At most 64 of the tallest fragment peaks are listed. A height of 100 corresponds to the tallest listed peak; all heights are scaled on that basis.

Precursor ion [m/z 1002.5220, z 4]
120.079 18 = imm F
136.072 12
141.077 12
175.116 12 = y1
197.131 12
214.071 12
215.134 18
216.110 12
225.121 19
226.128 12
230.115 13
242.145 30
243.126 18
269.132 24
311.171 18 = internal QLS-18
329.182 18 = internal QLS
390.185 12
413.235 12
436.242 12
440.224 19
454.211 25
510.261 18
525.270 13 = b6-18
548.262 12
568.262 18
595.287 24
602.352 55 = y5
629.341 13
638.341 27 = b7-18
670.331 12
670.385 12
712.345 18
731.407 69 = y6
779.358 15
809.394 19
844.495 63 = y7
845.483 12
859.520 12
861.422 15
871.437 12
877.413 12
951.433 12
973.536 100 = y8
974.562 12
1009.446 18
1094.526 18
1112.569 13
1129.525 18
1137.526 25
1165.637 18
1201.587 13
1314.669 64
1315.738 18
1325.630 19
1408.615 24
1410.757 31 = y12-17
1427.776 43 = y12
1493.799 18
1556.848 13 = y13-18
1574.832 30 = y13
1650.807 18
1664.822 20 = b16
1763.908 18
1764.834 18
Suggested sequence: AALEGTLGETESRYSVQLSQLQAFINNLELELSQVR (60%)

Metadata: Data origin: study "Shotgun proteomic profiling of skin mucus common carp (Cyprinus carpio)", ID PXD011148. Species: Cyprinus carpio. Sample details: material: skin mucus; treatment: non-exposed control; group: non-exposed control. Proteins were subjected to digestion with trypsin. Instrument for these spectra: TripleTOF 5600.